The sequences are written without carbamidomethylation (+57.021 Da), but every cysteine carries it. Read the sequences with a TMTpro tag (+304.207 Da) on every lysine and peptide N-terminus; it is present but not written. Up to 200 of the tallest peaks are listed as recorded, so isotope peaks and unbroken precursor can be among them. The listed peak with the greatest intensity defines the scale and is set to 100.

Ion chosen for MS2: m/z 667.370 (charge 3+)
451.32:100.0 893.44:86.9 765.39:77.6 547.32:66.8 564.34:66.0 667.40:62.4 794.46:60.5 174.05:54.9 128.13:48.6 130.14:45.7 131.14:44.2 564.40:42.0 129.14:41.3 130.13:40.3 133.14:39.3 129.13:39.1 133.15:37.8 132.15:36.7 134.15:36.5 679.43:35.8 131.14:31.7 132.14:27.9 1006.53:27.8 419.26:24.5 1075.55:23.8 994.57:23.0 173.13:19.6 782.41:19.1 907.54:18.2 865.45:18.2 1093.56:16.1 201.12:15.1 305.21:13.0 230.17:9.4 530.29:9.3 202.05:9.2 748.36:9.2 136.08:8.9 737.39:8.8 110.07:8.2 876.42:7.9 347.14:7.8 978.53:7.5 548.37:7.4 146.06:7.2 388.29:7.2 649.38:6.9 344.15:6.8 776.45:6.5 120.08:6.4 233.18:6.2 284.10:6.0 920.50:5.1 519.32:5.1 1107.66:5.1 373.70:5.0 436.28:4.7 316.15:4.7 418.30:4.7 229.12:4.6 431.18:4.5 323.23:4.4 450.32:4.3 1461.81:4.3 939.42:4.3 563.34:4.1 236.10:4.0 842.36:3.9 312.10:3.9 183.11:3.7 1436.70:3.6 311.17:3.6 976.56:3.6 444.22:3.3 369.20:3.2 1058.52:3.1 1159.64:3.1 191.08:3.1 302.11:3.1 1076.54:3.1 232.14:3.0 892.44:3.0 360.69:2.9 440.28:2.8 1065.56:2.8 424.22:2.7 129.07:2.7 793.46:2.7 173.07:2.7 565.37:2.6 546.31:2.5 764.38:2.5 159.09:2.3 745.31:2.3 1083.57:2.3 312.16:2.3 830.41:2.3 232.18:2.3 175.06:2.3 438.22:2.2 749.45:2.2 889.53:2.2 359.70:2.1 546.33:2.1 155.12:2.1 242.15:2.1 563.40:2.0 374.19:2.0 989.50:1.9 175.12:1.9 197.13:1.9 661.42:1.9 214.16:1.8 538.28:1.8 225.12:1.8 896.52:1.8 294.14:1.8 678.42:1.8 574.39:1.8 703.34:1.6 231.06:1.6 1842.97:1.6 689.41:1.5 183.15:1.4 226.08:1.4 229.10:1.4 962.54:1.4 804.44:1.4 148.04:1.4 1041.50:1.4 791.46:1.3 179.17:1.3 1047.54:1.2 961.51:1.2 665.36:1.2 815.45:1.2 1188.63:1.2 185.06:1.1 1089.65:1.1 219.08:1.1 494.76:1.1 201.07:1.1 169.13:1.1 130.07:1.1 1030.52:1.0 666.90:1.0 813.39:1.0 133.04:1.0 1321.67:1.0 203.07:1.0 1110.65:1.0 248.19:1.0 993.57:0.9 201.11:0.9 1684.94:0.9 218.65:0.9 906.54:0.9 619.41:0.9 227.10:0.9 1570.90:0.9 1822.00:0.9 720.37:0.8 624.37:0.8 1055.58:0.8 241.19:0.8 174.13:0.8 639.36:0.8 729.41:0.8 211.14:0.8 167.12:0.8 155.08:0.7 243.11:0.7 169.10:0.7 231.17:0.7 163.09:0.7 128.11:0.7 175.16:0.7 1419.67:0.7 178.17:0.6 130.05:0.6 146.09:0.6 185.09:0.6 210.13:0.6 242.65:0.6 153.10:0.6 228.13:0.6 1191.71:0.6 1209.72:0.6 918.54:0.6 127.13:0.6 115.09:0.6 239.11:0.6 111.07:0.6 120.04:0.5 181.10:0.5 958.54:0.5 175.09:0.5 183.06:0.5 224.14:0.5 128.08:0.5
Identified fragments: 127.13 = reporter | 128.13 = reporter | 129.13 = reporter | 129.14 = reporter | 130.13 = reporter | 130.14 = reporter | 131.14 = reporter | 131.14 = reporter | 132.14 = reporter | 132.15 = reporter | 133.14 = reporter | 133.15 = reporter | 134.15 = reporter | 159.09 = immonium W | 173.13 = int. LS-CO | 174.13 = int. LS-CO M+1 | 183.11 = int. LS-H2O | 201.12 = int. LS | 203.07 = int. DD-CO | 214.16 = int. QL-CO | 229.12 = int. LD | 231.06 = int. DD | 242.15 = int. QL | 305.21 = cleaved tag | 316.15 = int. SLD | 344.15 = int. LDD | 347.14 = int. QW(+31.99) | 419.26 = b1 | 431.18 = int. SLDD | 451.32 = y1 | 519.32 = a2 | 530.29 = b2-NH3 | 547.32 = b2 | 564.40 = y2 | 661.42 = y3-H2O | 679.43 = y3 | 737.39 = a3 | 748.36 = b3-NH3 | 765.39 = b3 | 776.45 = y4-H2O | 794.46 = y4 | 865.45 = a4 | 876.42 = b4-NH3 | 889.53 = y5-H2O | 893.44 = b4 | 907.54 = y5 | 976.56 = y6-H2O | 978.53 = a5 | 989.50 = b5-NH3 | 994.57 = y6 | 1006.53 = b5 | 1065.56 = a6 | 1075.55 = b6-H2O | 1076.54 = b6-NH3 | 1089.65 = y7-H2O | 1093.56 = b6 | 1107.66 = y7 | 1188.63 = b7-H2O | 1321.67 = b8 | 1419.67 = b9-NH3 | 1436.70 = b9
Peptide: NQW(+31.99)QLSLDDLK (90%)
Share of listed intensity explained: 72% | Backbone bonds with an ion: 10 of 10 | Protein match: 2',3'-cyclic-nucleotide 3'-phosphodiesterase (Cnp, P13233) | Protein positions: 164-174 | Residues the ladder does not order: none

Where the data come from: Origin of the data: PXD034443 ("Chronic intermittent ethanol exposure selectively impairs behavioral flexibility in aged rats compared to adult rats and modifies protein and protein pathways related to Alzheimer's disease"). In terms of species, the sample is from Rattus norvegicus. The sample: material: hippocampus; time: aged (70 weeks old at start); tmt mix: ethanol gavage and water gavage rats; fraction: 6. The peptides result from digestion with trypsin. Instrument: Q Exactive HF.